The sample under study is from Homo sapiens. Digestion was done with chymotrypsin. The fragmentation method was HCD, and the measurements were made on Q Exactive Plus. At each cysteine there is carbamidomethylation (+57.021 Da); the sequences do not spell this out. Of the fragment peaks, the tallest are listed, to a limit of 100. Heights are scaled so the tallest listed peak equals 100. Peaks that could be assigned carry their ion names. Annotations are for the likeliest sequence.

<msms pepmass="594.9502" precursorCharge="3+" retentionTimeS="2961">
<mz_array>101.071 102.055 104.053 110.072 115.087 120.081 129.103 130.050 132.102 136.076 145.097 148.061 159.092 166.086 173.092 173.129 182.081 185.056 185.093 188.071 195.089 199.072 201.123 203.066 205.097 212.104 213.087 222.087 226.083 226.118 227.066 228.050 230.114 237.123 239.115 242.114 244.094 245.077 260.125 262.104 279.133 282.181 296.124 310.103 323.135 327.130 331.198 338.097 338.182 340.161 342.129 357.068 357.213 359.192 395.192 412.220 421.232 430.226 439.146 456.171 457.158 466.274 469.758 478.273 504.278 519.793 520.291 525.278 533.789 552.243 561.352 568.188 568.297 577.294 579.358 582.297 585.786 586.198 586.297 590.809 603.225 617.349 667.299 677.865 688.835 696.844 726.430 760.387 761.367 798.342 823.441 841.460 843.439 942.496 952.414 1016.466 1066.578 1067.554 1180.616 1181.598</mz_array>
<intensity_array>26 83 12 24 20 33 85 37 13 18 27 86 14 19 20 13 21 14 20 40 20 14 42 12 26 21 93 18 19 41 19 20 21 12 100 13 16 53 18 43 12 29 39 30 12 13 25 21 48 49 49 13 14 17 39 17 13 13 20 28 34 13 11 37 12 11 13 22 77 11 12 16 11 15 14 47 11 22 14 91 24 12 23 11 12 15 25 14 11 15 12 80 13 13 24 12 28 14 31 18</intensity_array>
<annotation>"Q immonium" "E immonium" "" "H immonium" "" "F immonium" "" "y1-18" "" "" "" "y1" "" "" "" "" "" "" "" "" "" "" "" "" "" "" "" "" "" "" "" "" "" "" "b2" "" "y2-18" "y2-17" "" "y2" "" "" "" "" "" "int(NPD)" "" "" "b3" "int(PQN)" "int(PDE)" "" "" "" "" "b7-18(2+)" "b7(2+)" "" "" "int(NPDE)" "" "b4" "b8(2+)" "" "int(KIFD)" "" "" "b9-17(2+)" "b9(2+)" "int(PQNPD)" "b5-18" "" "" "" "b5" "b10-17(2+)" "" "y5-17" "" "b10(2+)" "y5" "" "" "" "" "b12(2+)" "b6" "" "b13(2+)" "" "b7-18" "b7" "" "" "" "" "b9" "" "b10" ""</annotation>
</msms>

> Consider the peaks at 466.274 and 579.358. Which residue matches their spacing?
Gap: 113.084 | Match: leucine or isoleucine (L/I) | Residue mass: 113.084

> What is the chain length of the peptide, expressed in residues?
The peptide is 15 residues long.

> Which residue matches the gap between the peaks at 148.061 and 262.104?
That is a gap of 114.043, so it matches asparagine (N) (residue mass 114.043).

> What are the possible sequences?
THVKIFDPQNPDENE
Est. probability: 99%

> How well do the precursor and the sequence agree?
Calculated m/z: 594.9480; error: +3.8 ppm.

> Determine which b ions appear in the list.
b2, b3, b4, b5, b6, b7, b8, b9, b10, b12 and b13.